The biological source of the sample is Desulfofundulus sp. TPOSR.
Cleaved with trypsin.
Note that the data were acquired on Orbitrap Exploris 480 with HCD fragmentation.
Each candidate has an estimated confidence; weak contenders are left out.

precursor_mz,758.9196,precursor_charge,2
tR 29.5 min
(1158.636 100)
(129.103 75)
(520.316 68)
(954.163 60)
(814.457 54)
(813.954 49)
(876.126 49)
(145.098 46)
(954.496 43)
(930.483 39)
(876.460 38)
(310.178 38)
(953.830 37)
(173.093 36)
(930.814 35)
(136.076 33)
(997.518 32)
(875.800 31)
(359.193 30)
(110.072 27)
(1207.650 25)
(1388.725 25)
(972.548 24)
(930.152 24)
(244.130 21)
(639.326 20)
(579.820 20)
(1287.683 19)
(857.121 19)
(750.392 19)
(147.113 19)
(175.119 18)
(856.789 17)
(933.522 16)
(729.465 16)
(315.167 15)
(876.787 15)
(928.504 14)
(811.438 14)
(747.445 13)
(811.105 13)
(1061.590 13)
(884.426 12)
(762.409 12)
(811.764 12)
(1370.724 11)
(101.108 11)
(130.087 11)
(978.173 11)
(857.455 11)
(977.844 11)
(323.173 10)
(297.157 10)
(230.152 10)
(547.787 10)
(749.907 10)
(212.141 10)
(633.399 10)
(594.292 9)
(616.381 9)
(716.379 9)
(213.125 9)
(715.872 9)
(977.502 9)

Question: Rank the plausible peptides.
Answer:
1. KTEPGAWNLPLYK	99%

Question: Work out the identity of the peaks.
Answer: 147.11: y1 | 310.18: y2 | 520.32: y4 | 633.40: y5 | 747.45: y6 | 933.52: y7 | 1061.59: y9 | 1158.64: y10 | 579.82: y10++ | 1287.68: y11 | 1388.73: y12 | 230.15: b2 | 359.19: b3 | 884.43: b8 | 997.52: b9 | 547.79: b10++ | 1207.65: b11 | 1370.72: b12 | 129.10: y1-H2O | 130.09: y1-NH3 | 616.38: y5-NH3 | 212.14: b2-H2O | 213.13: b2-NH3 | 101.11: a1 | 749.91: precursor-H2O++ | 750.39: precursor-NH3++ | 639.33: internal PGAWNL | 136.08: immonium Y

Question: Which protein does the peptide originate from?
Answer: Fructose-1,6-bisphosphate aldolase/phosphatase (fbp, A0A6N7INP3, Desulfofundulus thermobenzoicus), residues 131 to 143 (shared; other genes: 1).